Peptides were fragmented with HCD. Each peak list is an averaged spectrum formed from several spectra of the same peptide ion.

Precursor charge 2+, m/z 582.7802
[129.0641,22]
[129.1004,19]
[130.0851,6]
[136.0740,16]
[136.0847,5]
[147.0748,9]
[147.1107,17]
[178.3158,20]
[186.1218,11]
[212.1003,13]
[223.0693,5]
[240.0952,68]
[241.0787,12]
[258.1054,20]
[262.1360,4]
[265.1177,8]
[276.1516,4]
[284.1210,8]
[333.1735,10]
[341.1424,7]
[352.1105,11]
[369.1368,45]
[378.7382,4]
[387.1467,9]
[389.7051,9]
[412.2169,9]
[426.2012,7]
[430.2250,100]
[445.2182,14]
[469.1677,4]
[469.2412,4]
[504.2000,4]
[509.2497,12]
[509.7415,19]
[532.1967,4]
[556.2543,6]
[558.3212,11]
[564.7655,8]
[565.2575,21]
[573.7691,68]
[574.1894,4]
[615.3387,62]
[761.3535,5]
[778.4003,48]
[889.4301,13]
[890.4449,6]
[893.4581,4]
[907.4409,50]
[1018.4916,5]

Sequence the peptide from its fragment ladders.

The precursor, m/z 582.7802 with charge state 2+, has neutral mass 1163.546 Da.

y ions in order from the C-terminus, measured from water plus a proton (19.018):
y1 147.1107: +128.0929 = K
y2 276.1516: +129.0409 = E
y3 333.1735: +57.0219 = G
y4 430.2250: +97.0515 = P
y5 558.3212: +128.0962 = K
y6 615.3387: +57.0175 = G
y7 778.4003: +163.0616 = Y
y8 907.4409: +129.0406 = E
Taking the last y ion from MH+ leaves 257.11 = a gap that may be A + W, or E + Q (this step gives no order)

b ladder (N-terminus first), start = proton (1.007):
b2 258.1054: +257.0981 = a gap that may be A + W, or E + Q (this step gives no order)
b3 387.1467: +129.0413 = E

These singly charged ions give only part of the sequence: [257.0981 Da]EYGKPGEK.

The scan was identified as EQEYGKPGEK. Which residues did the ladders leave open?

- EQ: calculated 257.101, observed 257.0981
Calculated mass 1163.546 Da; observed 1163.546 Da.

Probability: 99%
Peak assignments: y1-H2O (129.10) | y1-NH3 (130.09) | Y immonium (136.07) | y1 (147.11) | int(GK) (186.12) | b2-H2O (240.10) | b2-NH3 (241.08) | b2 (258.11) | y2 (276.15) | int(PGE) (284.12) | y3 (333.17) | b3-H2O (369.14) | b3 (387.15) | y7 2+ (389.71) | y4-H2O (412.22) | y4 (430.23) | y9-H2O 2+ (509.25) | b4-H2O (532.20) | y5 (558.32) | prec-H2O 2+ (573.77) | y6 (615.34) | y7 (778.40) | y8 (907.44)